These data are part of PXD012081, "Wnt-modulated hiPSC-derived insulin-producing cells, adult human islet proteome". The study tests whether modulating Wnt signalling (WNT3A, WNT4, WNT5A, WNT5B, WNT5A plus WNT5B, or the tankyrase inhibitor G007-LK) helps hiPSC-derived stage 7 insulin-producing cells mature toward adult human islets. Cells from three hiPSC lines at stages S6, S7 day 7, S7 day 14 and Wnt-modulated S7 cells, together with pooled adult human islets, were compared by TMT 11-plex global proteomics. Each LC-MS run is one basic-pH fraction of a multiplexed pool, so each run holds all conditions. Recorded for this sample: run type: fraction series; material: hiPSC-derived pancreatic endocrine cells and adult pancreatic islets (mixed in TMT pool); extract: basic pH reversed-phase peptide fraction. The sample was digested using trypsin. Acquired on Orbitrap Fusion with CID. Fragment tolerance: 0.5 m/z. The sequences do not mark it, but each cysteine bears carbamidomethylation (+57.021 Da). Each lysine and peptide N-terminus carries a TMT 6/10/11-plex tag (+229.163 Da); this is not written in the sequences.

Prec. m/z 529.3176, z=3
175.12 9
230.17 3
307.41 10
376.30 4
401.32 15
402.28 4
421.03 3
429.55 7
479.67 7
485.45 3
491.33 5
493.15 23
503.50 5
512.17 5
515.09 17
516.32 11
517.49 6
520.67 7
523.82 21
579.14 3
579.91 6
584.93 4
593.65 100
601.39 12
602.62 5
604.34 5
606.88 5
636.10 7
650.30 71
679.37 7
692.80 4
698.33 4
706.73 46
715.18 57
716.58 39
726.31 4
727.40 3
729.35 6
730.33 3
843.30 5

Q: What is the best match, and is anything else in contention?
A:
* FRPLNQAEILR, 99%

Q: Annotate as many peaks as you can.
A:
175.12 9 y1
230.17 3 unknown
307.41 10 unknown
376.30 4 unknown
401.32 15 y3
402.28 4 y3 M+1
421.03 3 unknown
429.55 7 b5^2
479.67 7 unknown
485.45 3 unknown
491.33 5 unknown
493.15 23 b6^2
503.50 5 unknown
512.17 5 unknown
515.09 17 unknown
516.32 11 unknown
517.49 6 unknown
520.67 7 unknown
523.82 21 unknown
579.14 3 unknown
579.91 6 unknown
584.93 4 unknown
593.65 100 b8^2
601.39 12 y5
602.62 5 unknown
604.34 5 unknown
606.88 5 unknown
636.10 7 unknown
650.30 71 b9^2
679.37 7 unknown
692.80 4 unknown
698.33 4 unknown
706.73 46 b10^2
715.18 57 unknown
716.58 39 unknown
726.31 4 unknown
727.40 3 unknown
729.35 6 y6
730.33 3 y6 M+1
843.30 5 unknown

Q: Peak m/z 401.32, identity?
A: m/z 401.32 represents y3, namely the last 3 residues (ILR), charge 1+.